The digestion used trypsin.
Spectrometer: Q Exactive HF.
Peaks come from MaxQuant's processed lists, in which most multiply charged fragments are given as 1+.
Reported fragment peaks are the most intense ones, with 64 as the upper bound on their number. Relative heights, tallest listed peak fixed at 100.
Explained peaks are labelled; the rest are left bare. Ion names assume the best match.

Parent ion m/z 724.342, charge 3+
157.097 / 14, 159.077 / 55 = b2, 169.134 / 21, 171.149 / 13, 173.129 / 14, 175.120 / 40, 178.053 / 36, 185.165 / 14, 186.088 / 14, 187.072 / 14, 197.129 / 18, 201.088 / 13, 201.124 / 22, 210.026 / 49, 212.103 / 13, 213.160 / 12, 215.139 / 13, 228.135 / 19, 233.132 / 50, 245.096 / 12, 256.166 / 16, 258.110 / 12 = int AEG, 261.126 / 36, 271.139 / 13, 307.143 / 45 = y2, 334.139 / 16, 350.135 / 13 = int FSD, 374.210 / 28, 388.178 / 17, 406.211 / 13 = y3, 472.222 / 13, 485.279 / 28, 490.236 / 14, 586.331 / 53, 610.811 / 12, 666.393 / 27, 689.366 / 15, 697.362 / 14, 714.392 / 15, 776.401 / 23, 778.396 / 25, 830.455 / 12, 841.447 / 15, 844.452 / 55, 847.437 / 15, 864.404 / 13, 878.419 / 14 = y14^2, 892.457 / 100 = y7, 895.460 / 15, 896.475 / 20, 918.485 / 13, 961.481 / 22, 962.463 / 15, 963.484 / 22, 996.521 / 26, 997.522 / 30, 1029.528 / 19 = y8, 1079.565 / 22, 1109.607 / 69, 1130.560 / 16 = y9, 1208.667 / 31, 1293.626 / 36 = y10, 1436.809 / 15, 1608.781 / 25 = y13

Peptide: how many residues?
19 residues in total.

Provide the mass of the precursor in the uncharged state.
With 1.00728 as the proton mass, (m/z − 1.00728) × 3 = 2170.004 Da.

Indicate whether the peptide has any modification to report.
Yes. The peptide carries the following: carbamidomethylation on C18.

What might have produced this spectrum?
{"SAEGAFSDIYTHPELFVC[+57.0215]K": 0.99}

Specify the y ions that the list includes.
y2, y3, y7, y8, y9, y10, y13 and y14.

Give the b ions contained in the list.
b2.

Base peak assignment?
The peak at m/z 892.457 comes from y7, that is, the last 7 residues (PELFVCK), charge 1+.